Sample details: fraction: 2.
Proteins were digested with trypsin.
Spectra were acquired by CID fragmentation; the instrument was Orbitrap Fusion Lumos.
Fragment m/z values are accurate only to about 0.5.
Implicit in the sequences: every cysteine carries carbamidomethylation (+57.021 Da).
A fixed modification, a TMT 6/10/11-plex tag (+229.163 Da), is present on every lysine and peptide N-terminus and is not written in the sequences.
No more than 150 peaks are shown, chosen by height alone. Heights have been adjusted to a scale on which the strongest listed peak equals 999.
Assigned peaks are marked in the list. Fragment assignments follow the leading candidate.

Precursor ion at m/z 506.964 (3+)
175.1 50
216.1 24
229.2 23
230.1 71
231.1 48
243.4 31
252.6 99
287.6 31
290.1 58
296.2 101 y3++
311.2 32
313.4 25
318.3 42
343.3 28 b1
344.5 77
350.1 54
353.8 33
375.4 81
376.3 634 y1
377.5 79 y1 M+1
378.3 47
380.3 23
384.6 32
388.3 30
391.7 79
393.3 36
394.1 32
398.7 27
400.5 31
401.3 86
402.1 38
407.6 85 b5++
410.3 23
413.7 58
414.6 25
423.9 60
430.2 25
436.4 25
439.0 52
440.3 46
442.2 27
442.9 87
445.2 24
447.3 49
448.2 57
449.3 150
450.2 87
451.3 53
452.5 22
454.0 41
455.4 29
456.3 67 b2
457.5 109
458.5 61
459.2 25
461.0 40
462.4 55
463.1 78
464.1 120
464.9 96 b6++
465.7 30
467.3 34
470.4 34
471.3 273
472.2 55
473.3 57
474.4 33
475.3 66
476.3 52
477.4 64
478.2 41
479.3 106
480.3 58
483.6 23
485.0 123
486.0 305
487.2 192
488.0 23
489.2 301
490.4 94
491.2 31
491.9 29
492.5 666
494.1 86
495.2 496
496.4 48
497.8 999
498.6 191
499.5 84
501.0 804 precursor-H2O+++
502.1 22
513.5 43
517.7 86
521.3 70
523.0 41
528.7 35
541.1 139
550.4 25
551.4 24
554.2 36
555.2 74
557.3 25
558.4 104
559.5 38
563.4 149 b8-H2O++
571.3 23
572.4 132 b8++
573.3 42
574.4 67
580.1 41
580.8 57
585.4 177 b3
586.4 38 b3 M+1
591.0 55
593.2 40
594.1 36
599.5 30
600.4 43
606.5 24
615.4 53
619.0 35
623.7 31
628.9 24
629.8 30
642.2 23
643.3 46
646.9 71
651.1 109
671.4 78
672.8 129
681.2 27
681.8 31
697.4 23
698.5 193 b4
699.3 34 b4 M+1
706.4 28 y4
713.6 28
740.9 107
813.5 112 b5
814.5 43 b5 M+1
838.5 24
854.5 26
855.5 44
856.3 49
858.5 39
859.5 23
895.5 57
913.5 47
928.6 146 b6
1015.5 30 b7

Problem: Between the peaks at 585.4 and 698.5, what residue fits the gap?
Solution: The gap amounts to 113.1; the matching residue is leucine or isoleucine (L/I) at residue mass 113.1.

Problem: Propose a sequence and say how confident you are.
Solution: LIELDDSQK (confident)

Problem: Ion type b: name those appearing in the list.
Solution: b1, b2, b3, b4, b5, b6, b7 and b8.